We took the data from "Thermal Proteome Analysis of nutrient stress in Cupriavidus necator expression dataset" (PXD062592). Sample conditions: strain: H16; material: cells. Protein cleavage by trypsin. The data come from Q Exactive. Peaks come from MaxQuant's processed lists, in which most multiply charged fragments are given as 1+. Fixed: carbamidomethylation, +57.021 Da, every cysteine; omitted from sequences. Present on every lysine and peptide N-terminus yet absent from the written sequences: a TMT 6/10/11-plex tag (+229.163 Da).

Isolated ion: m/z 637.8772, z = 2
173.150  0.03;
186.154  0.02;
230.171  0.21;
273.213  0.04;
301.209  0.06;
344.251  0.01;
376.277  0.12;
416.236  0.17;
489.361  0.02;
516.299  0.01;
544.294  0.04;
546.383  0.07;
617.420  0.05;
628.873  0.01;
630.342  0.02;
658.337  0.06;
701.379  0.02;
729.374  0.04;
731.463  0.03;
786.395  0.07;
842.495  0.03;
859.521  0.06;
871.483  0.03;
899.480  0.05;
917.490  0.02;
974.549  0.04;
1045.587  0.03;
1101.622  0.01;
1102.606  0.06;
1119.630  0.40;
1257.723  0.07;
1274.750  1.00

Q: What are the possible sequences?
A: {"ADQNAGIK": "confident, 99%"}

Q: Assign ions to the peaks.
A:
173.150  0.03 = ?;
186.154  0.02 = ?;
230.171  0.21 = tag ion;
273.213  0.04 = a1;
301.209  0.06 = b1;
344.251  0.01 = ?;
376.277  0.12 = y1;
416.236  0.17 = b2;
489.361  0.02 = y2;
516.299  0.01 = a3;
544.294  0.04 = b3;
546.383  0.07 = y3;
617.420  0.05 = y4;
628.873  0.01 = parent-H2O²⁺;
630.342  0.02 = a4;
658.337  0.06 = b4;
701.379  0.02 = a5;
729.374  0.04 = b5;
731.463  0.03 = y5;
786.395  0.07 = b6;
842.495  0.03 = y6-NH3;
859.521  0.06 = y6;
871.483  0.03 = a7;
899.480  0.05 = b7;
917.490  0.02 = ?;
974.549  0.04 = y7;
1045.587  0.03 = ?;
1101.622  0.01 = ?;
1102.606  0.06 = ?;
1119.630  0.40 = ?;
1257.723  0.07 = ?;
1274.750  1.00 = parent

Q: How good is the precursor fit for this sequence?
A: A theoretical m/z of 637.8771 puts the error at +0.2 ppm.